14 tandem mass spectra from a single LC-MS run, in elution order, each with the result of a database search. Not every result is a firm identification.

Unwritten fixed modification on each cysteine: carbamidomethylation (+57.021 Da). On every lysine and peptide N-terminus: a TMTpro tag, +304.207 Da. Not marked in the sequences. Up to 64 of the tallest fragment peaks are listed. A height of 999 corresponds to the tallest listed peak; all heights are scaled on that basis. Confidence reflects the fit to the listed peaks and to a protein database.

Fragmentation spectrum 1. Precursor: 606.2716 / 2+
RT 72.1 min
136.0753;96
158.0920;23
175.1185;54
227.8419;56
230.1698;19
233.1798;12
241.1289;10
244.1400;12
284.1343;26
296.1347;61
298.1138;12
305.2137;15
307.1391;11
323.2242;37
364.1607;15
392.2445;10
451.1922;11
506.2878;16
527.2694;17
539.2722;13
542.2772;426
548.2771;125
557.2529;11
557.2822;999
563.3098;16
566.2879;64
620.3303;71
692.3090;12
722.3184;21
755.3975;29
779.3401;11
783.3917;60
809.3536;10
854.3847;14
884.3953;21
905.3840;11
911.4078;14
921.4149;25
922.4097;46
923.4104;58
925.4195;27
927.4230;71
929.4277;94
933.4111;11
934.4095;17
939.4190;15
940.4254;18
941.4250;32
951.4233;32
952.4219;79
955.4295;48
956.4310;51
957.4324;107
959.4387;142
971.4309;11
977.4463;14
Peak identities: 175.1185 y1 +R | 392.2445 b1 +S | 506.2878 b3 +GG | 563.3098 b4 +G | 620.3303 b5 +G | 783.3917 b6 +Y | 158.0920 y1-17 | 244.1400 y2-98 | 722.3184 y8-98 | 755.3975 a6 | 557.2822 p-98^2+ | 136.0753 imm. Y | 305.2137 intact tag
Sequence: SGGGGYSS(ph)R (0.90) or SGGGGYS(ph)SR (0.10)
Mass error: -1.5 ppm | Stretches of unproven order: S7-S8

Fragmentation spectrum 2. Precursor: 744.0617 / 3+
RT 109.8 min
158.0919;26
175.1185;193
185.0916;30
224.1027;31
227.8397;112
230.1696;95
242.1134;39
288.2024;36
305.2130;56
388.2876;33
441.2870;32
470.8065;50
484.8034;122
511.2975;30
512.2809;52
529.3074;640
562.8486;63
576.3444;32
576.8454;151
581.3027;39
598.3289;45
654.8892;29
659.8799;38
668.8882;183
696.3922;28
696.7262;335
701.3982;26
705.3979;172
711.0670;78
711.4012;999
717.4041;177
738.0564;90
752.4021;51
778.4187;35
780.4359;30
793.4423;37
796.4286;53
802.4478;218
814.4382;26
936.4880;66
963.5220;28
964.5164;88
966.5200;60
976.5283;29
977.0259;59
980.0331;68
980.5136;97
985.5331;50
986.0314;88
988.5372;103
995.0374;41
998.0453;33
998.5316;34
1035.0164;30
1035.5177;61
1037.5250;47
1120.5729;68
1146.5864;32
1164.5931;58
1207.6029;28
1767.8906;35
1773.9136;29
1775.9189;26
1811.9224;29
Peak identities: 175.1185 y1 +R | 288.2024 y2 +L | 529.3074 y5 +PGS | 441.2870 b3^2+ +SGK | 484.8034 b4^2+ +S | 576.8454 b6^2+ +PS | 668.8882 b8^2+ +PS | 158.0919 y1-17 | 511.2975 y5-18 | 512.2809 y5-17 | 598.3289 y6-98 | 796.4286 y8-98 | 980.5136 y10-98 | 1164.5931 y12-98 | 659.8799 b8-18^2+ | 802.4478 b11-98^2+ | 711.4012 p-98^3+ | 738.0564 p-18^3+ | 185.0916 int SP | 224.1027 int PGS-18 | 242.1134 int PGS | 305.2130 intact tag
Sequence: SGKSPSPSPTS(ph)PGSLR (0.90) or SGKSPSPS(ph)PTSPGSLR (0.10)
Mass error: -0.8 ppm | Stretches of unproven order: S1-K3, P5-S6, P7-S8, P9-S11, P12-S14

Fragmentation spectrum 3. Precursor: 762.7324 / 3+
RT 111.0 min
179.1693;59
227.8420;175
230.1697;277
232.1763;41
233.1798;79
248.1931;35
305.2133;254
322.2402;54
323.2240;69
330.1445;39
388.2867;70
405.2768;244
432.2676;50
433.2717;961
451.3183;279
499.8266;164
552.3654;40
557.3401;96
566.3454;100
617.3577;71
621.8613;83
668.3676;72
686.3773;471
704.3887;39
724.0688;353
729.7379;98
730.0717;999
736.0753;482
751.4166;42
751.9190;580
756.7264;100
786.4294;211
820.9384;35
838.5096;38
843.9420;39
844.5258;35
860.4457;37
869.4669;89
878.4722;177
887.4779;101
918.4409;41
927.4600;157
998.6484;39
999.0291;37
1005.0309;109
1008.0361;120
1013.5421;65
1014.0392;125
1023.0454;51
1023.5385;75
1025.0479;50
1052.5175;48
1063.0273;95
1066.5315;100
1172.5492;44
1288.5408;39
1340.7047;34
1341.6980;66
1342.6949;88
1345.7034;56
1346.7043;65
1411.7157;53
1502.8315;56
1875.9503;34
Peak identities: 451.3183 y1 +K | 566.3454 y2 +D | 998.6484 y3 +K | 499.8266 y3^2+ | 557.3401 y4^2+ +D | 621.8613 y5^2+ +E | 1502.8315 y7 +PY | 751.9190 y7^2+ | 927.4600 y10^2+ +PSS(ph) | 433.2717 b1 +Q | 617.3577 b3 +PS | 1288.5408 b8 | 918.4409 b10^2+ +KD | 786.4294 y8-98^2+ | 878.4722 y10-98^2+ | 686.3773 b4-98 | 405.2768 a1 | 730.0717 p-98^3+ | 756.7264 p-18^3+ | 1052.5175 int PYEDKD | 305.2133 intact tag
Sequence: QPSS(ph)PYEDKDK (0.99)
Mass error: -0.4 ppm | Stretches of unproven order: P2-S3, P5-Y6

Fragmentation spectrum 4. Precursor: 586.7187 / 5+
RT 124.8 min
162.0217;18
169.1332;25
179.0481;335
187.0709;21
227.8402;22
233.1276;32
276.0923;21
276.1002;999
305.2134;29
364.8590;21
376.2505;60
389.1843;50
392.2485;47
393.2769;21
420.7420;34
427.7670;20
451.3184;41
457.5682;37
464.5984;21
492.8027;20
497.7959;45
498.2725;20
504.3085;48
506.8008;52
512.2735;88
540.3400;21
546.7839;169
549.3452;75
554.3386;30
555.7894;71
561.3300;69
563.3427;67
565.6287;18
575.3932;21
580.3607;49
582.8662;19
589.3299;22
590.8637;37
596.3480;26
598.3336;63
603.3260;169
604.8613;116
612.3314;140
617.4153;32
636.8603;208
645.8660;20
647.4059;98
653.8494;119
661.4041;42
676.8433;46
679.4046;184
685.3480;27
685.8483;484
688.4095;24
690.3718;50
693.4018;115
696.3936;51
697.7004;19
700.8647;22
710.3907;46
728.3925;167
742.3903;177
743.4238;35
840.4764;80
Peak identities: 451.3184 y1 +K | 580.3607 y2 +E | 743.4238 y3 +Y | 840.4764 y4 +P | 420.7420 y4^2+ | 376.2505 b1 +A | 504.3085 b2 +Q | 561.3300 b3 +G | 690.3718 b4 +E | 305.2134 intact tag
Sequence: AQGEPVAGHES(ph)PKIPYEK (0.90)
Mass error: +0.1 ppm | Stretches of unproven order: P5-I14

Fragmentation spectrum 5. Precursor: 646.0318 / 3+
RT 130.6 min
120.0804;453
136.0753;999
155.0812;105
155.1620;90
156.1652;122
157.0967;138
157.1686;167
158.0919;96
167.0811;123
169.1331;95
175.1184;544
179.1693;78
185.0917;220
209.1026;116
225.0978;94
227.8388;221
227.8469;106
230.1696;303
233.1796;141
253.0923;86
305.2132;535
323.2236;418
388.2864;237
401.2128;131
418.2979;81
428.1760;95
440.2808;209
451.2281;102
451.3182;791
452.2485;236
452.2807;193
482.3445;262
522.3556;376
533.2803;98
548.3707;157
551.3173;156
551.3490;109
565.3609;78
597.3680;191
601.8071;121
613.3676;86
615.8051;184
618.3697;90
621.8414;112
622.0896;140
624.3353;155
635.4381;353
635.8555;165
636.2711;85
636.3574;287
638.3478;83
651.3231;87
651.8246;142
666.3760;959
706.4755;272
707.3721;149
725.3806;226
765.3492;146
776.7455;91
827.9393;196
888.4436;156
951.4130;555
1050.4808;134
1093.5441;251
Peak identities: 451.3182 y1 +K | 522.3556 y2 +A | 635.4381 y3 +L | 706.4755 y4 +A | 635.8555 y9^2+ | 452.2807 b1 +F | 551.3490 b2 +V | 666.3760 b3 +D | 1093.5441 b7 | 615.8051 b8^2+ +H | 651.3231 b9^2+ +A | 428.1760 int DPSQ | 636.2711 int PSQDHA | 120.0804 imm. F | 305.2132 intact tag
Sequence: FVDPSQDHALAK (0.99)
Mass error: +1.3 ppm | Stretches of unproven order: P4-D7

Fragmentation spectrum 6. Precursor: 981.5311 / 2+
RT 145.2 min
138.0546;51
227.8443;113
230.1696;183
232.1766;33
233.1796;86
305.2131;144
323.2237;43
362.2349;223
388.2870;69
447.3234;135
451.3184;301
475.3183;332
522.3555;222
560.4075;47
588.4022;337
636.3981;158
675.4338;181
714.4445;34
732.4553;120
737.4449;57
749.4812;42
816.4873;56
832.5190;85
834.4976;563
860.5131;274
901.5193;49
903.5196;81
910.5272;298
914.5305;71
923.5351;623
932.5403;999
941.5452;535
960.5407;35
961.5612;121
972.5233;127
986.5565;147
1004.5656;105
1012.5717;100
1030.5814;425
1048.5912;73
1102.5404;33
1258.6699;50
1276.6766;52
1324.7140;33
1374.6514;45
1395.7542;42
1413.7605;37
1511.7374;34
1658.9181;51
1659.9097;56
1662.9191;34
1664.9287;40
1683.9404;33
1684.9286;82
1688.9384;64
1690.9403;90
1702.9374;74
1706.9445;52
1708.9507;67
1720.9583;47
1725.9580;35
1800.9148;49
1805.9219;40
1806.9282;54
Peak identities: 451.3184 y1 +K | 522.3555 y2 +A | 636.3981 y3 +N | 737.4449 y4 +T | 834.4976 y5 +P | 1102.5404 y7 +TS(ph) | 1374.6514 y10 +SGQ | 362.2349 b1 +G | 475.3183 b2 +L | 588.4022 b3 +L | 675.4338 b4 +S | 732.4553 b5 +G | 860.5131 b6 +Q | 961.5612 b7 +T | 1511.7374 b12 | 816.4873 y5-18 | 903.5196 y6-98 | 1004.5656 y7-98 | 1276.6766 y10-98 | 714.4445 b5-18 | 1030.5814 b8-98 | 1413.7605 b12-98 | 447.3234 a2 | 560.4075 a3 | 832.5190 a6 | 932.5403 p-98^2+ | 972.5233 p-18^2+ | 305.2131 intact tag
Sequence: GLLSGQTS(ph)PTNAK (0.99)
Mass error: -0.2 ppm | Stretches of unproven order: none

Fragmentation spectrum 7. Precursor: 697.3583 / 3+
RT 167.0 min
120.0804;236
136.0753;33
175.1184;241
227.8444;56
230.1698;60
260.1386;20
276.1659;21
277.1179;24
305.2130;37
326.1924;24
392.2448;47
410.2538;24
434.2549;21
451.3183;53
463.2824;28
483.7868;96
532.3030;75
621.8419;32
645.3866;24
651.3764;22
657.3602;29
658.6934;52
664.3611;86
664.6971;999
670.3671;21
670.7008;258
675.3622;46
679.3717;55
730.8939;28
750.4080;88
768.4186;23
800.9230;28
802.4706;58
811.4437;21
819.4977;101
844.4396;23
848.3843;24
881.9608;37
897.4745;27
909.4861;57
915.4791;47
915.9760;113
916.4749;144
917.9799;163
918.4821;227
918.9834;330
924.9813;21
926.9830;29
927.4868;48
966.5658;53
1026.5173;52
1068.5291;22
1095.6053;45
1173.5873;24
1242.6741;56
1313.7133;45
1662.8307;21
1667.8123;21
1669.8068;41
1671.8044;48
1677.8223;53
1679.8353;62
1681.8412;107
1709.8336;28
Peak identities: 175.1184 y1 +R | 819.4977 y4 +PKD | 410.2538 y4^2+ | 966.5658 y5 +F | 483.7868 y5^2+ | 1095.6053 y6 +E | 1242.6741 y7 +F | 621.8419 y7^2+ | 1313.7133 y8 +A | 657.3602 y8^2+ | 730.8939 y9^2+ +F | 392.2448 b1 +S | 463.2824 b2 +A | 848.3843 b5 +S(ph)FA | 802.4706 y4-17 | 800.9230 y11-98^2+ | 532.3030 b3-98 | 679.3717 b4-98 | 750.4080 b5-98 | 897.4745 b6-98 | 1026.5173 b7-98 | 1173.5873 b8-98 | 909.4861 b11-98^2+ | 664.6971 p-98^3+ | 277.1179 int FE | 645.3866 int PKD | 120.0804 imm. F | 305.2130 intact tag
Sequence: SAS(ph)FAFEFPKDR (0.99)
Mass error: -0.0 ppm | Stretches of unproven order: P9-D11

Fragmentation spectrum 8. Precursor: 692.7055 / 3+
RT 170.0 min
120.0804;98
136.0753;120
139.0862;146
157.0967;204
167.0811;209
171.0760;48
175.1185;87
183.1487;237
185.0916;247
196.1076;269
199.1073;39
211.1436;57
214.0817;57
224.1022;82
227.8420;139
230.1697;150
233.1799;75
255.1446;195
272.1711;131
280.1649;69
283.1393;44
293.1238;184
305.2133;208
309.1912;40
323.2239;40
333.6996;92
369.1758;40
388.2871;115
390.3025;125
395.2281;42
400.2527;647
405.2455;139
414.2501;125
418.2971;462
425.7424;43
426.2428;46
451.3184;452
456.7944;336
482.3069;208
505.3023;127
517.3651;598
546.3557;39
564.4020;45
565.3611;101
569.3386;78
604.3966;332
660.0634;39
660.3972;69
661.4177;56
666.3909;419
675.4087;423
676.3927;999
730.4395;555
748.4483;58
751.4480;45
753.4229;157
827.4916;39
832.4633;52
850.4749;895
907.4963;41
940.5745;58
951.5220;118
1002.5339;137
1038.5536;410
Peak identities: 175.1185 y1 +R | 272.1711 y2 +P | 482.3069 y4 +PL | 569.3386 y5 +S | 666.3909 y6 +P | 333.6996 y6^2+ | 753.4229 y7 +S | 850.4749 y8 +P | 425.7424 y8^2+ | 951.5220 y9 +T | 418.2971 b1 +I | 517.3651 b2 +V | 604.3966 b3 +S | 661.4177 b4 +G | 1038.5536 b7 +S(ph)PI | 255.1446 y2-17 | 832.4633 y8-18 | 730.4395 b5-98 | 827.4916 b6-98 | 940.5745 b7-98 | 390.3025 a1 | 157.0967 int PS-28 | 167.0811 int PS-18 | 183.1487 int PI-28 | 185.0916 int PS | 199.1073 int TP | 211.1436 int PI | 369.1758 int PSPS | 395.2281 int PSPL | 305.2133 intact tag | 426.2428 y8^2+ iso1
Sequence: IVSGS(ph)PISTPSPSPLPR (0.99)
Mass error: -2.0 ppm | Stretches of unproven order: S5-I7, P14-L15

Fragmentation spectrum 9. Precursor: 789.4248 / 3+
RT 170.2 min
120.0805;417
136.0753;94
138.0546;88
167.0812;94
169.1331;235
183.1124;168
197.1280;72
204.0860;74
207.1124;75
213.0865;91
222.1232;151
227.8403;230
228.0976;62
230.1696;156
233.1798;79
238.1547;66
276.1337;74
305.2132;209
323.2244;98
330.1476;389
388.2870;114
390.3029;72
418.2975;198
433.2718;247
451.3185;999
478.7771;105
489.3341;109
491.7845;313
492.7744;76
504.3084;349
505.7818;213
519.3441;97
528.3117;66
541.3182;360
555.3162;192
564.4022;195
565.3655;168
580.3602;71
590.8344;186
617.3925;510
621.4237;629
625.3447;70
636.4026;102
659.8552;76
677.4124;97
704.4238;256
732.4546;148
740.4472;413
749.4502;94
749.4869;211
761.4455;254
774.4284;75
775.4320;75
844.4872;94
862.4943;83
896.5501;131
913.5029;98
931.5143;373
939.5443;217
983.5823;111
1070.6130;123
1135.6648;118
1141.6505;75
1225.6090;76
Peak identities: 451.3185 y1 +K | 564.4022 y2 +I | 621.4237 y3 +G | 749.4869 y4 +Q | 896.5501 y5 +F | 983.5823 y6 +S | 1070.6130 y7 +S | 1141.6505 y8 +A | 433.2718 b1 +Q | 504.3084 b2 +A | 617.3925 b3 +I | 704.4238 b4 +S | 761.4455 b5 +G | 862.4943 b6 +T | 1225.6090 b9 +S(ph)PV | 732.4546 y4-17 | 844.4872 b6-18 | 931.5143 b7-98 | 169.1331 int PV-28 | 197.1280 int PV | 276.1337 int FQ | 120.0805 imm. F | 305.2132 intact tag
Sequence: QAISGTS(ph)PVASSFQGIK (0.98)
Mass error: -0.6 ppm | Stretches of unproven order: S7-V9

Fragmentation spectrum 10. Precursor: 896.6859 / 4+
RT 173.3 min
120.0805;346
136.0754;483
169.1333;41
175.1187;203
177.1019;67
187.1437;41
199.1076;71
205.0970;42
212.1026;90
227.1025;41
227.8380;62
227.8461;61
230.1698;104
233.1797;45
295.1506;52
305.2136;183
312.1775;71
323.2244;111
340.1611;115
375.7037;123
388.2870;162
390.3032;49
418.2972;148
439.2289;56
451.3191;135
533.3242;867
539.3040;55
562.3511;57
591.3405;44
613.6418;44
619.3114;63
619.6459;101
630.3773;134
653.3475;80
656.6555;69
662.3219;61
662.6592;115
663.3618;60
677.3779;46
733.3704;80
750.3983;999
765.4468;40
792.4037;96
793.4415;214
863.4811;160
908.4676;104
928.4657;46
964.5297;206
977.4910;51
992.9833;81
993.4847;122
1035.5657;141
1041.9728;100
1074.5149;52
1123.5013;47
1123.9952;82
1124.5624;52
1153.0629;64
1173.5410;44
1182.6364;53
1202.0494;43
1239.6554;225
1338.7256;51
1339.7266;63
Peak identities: 175.1187 y1 +R | 312.1775 y2 +H | 539.3040 y4 +QV | 653.3475 y5 +N | 750.3983 y6 +P | 375.7037 y6^2+ | 863.4811 y7 +L | 964.5297 y8 +T | 1035.5657 y9 +A | 1182.6364 y10 +F | 1239.6554 y11 +G | 1338.7256 y12 +V | 418.2972 b1 +L | 533.3242 b2 +D | 630.3773 b3 +P | 793.4415 b4 +Y | 908.4676 b5 +D | 1041.9728 b12^2+ | 1123.5013 b13^2+ +Y | 295.1506 y2-17 | 733.3704 y6-17 | 977.4910 b6-98 | 928.4657 b11-98^2+ | 992.9833 b12-98^2+ | 1074.5149 b13-98^2+ | 390.3032 a1 | 765.4468 a4 | 177.1019 int GF-28 | 205.0970 int GF | 212.1026 int PN | 340.1611 int PNQ | 439.2289 int PNQV | 562.3511 int KE | 663.3618 int DDK | 677.3779 int DKE | 792.4037 int EDDK | 120.0805 imm. F | 136.0754 imm. Y | 305.2136 intact tag | 993.4847 b12-98^2+ iso1 | 1123.9952 b13^2+ iso1 | 1339.7266 y12 iso1
Sequence: LDPYDS(ph)SEDDKEYVGFATLPNQVHR (0.70) or LDPYDSS(ph)EDDKEYVGFATLPNQVHR (0.30)

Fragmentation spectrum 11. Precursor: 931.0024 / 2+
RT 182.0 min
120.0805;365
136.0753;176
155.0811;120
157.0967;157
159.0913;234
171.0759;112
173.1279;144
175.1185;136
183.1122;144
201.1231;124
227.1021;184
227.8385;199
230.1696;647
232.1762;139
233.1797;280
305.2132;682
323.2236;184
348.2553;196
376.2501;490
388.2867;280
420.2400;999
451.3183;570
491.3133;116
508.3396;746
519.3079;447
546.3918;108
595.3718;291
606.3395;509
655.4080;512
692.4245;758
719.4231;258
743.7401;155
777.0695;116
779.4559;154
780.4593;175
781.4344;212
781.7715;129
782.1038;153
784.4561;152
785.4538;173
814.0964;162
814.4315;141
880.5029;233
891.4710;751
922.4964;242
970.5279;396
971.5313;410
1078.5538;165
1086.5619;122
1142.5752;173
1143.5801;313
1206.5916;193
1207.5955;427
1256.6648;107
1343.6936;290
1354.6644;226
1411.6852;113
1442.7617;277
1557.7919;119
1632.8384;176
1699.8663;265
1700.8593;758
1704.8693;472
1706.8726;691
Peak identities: 451.3183 y1 +K | 508.3396 y2 +G | 655.4080 y3 +F | 784.4561 y4 +E | 970.5279 y5 +W | 1142.5752 y7 +GD | 420.2400 b1 +D | 519.3079 b2 +V | 606.3395 b3 +S | 719.4231 b4 +L | 891.4710 b6 +GD | 1206.5916 b8 +WE | 491.3133 a2 | 120.0805 imm. F | 159.0913 imm. W | 305.2132 intact tag | 971.5313 y5 iso1
Sequence: DVSLGDWEFGK (0.99)
Mass error: -0.7 ppm | Stretches of unproven order: G5-D6

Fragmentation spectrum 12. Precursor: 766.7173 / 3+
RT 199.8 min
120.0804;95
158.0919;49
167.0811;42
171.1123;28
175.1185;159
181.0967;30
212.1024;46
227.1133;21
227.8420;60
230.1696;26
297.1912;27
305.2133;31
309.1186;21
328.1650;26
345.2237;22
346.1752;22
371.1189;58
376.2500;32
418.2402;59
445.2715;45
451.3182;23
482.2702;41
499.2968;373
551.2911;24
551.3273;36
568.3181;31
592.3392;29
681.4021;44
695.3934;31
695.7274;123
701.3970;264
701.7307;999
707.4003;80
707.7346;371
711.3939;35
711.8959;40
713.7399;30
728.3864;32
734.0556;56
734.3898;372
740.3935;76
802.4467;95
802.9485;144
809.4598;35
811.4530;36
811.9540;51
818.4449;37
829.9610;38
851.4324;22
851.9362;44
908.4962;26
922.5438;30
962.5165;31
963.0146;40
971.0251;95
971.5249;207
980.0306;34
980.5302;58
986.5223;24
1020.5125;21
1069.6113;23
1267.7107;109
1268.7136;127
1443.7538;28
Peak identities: 175.1185 y1 +R | 345.2237 y3 +GL | 499.2968 y5 +PG | 1020.5125 y9 | 376.2500 b1 +A | 158.0919 y1-17 | 482.2702 y5-17 | 568.3181 y6-98 | 681.4021 y7-98 | 809.4598 y8-98 | 922.5438 y9-98 | 1069.6113 y10-98 | 1267.7107 y12-98 | 445.2715 b2-98 | 592.3392 b3-98 | 418.2402 b5-98^2+ | 711.3939 b10-98^2+ | 851.4324 b12-98^2+ | 734.0556 p-98^3+ | 212.1024 int PGG | 328.1650 int PTF-18 | 346.1752 int PTF | 120.0804 imm. F | 305.2133 intact tag | 711.8959 b10-98^2+ iso1 | 851.9362 b12-98^2+ iso1 | 1268.7136 y12-98 iso1
Sequence: AS(ph)FSRPTFLQLS(ph)PGGLR (0.85) or ASFS(ph)RPTFLQLS(ph)PGGLR (0.10)
Mass error: +0.2 ppm | Stretches of unproven order: S2-F8, L9-S12, P13-G14, G15-L16

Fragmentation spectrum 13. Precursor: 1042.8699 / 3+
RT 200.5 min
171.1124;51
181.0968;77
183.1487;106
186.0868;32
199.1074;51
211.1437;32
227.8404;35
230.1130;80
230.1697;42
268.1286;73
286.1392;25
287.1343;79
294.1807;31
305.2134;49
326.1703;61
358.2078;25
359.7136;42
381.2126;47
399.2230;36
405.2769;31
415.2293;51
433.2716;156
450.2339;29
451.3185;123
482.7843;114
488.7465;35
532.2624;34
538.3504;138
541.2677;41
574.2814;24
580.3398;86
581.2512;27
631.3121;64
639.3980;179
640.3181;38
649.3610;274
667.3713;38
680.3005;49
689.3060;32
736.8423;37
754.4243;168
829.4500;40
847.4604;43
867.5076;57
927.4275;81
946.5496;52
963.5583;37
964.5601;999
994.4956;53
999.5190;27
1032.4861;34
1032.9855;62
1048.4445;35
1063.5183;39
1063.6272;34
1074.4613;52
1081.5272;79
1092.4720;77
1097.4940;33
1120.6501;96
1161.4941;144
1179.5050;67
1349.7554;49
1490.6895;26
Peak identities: 451.3185 y1 +K | 538.3504 y2 +S | 639.3980 y3 +T | 754.4243 y4 +D | 867.5076 y5 +L | 964.5601 y6 +P | 482.7843 y6^2+ | 1063.6272 y7 +V | 1120.6501 y8 +G | 1349.7554 y10 +TQ | 433.2716 b1 +Q | 580.3398 b2 +F | 1092.4720 b6 | 1179.5050 b7 +S | 1490.6895 b10 +PTL | 946.5496 y6-18 | 649.3610 b3-98 | 847.4604 b5-98 | 927.4275 b5-18 | 994.4956 b6-98 | 1074.4613 b6-18 | 1081.5272 b7-98 | 1161.4941 b7-18 | 405.2769 a1 | 171.1124 int PT-28 | 181.0968 int PT-18 | 183.1487 int PL-28 | 186.0868 int QG | 199.1074 int PT | 211.1437 int PL | 230.1130 int TQ | 268.1286 int SPT-18 | 286.1392 int SPT | 287.1343 int TQG | 326.1703 int PLD | 399.2230 int SPTL | 305.2134 intact tag
Sequence: QFS(ph)PTM(ox)SPTLSSITQGVPLDTSK (0.95)
Mass error: +0.8 ppm | Stretches of unproven order: S3-M6, P8-L10, S11-I13, T14-Q15

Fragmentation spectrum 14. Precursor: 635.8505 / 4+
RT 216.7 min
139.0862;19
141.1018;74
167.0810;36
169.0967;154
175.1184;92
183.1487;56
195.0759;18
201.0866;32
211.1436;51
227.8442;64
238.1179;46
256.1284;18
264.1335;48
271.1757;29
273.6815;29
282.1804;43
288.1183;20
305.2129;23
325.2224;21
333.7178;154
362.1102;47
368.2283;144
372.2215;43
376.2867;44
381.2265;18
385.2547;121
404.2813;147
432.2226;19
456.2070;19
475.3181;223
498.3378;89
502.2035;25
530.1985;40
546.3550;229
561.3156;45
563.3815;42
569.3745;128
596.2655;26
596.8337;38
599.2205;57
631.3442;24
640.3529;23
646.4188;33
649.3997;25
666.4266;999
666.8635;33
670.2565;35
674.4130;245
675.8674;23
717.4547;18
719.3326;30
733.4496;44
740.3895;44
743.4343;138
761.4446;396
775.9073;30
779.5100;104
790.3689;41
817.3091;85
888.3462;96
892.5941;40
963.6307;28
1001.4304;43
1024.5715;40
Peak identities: 175.1184 y1 +R | 385.2547 y3 +PL | 498.3378 y4 +L | 569.3745 y5 +A | 666.4266 y6 +P | 333.7178 y6^2+ | 779.5100 y7 +L | 892.5941 y8 +L | 963.6307 y9 +A | 404.2813 b1 +V | 475.3181 b2 +A | 546.3550 b3 +A | 674.4130 b4 +Q | 761.4446 b5 +S | 271.1757 y2-17 | 368.2283 y3-17 | 649.3997 y6-17 | 743.4343 b5-18 | 1024.5715 b8-98 | 376.2867 a1 | 646.4188 a4 | 733.4496 a5 | 631.3442 p-18^4+ | 141.1018 int PA-28 | 169.0967 int PA | 183.1487 int LP-28 | 201.0866 int AE | 211.1436 int LP | 238.1179 int PAS-18 | 256.1284 int PAS | 282.1804 int LPA | 288.1183 int SAE | 362.1102 int PPS(ph) | 456.2070 int PASAE | 530.1985 int PPS(ph)PA | 305.2129 intact tag
Sequence: VAAQSPPS(ph)PASAEALLPALPLR (0.95)
Mass error: -0.3 ppm | Stretches of unproven order: P6-E13, P20-L21

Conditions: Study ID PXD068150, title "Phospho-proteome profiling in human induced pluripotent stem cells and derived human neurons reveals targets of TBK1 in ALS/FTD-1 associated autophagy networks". organism=Homo sapiens. The study identifies TBK1 phosphorylation targets linked to ALS/FTD by comparing isogenic induced pluripotent stem cell lines with different TBK1 genotypes, both as proliferating stem cells and as induced excitatory neurons. Samples were multiplexed with TMTpro 18-plex labels and analysed by phosphoproteomics normalised to protein abundance. Sample conditions: method: TMTpro 18-plex, Orbitrap HCD MS2. The sample was digested using trypsin. Fragmentation = HCD.